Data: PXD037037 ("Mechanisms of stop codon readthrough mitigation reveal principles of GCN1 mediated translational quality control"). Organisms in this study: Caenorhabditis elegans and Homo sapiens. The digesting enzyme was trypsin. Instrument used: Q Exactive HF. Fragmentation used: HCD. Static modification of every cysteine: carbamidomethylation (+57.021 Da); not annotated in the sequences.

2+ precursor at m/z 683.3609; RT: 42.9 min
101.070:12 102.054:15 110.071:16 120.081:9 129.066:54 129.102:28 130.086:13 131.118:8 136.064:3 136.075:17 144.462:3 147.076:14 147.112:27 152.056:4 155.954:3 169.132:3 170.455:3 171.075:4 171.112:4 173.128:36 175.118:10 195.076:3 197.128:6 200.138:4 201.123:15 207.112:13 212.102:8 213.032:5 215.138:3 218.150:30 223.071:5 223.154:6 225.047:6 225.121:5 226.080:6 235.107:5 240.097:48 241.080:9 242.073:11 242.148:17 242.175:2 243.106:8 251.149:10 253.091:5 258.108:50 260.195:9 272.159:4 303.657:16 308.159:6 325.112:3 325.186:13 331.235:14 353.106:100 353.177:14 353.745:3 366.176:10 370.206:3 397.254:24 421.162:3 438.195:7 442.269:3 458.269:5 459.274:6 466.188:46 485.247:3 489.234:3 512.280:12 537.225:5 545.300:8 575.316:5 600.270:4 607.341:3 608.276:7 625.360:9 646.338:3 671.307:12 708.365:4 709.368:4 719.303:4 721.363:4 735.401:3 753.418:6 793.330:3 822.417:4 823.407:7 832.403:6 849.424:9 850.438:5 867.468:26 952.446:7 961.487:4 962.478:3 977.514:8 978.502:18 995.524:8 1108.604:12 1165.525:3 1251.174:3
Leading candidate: EQIQNQLDHLK (99%)
Explained intensity: 35%
Source protein: Zinc finger protein RFP (TRIM27, P14373)
Residues: 141-151
Species: Homo sapiens
Observed mass: 1364.707 Da
Interpreted peaks: [(101.07, "imm. Q"), (102.05, "a1"), (110.07, "imm. H"), (129.10, "y1-H2O"), (130.09, "y1-NH3"), (147.11, "y1"), (240.10, "b2-H2O"), (241.08, "b2-NH3"), (258.11, "b2"), (260.20, "y2"), (353.18, "b3-H2O"), (366.18, "int. LDH"), (370.21, "int. QIQ"), (397.25, "y3"), (512.28, "y4"), (625.36, "y5"), (753.42, "y6"), (850.44, "y7-NH3"), (867.47, "y7"), (977.51, "y8-H2O"), (978.50, "y8-NH3"), (995.52, "y8"), (1108.60, "y9")]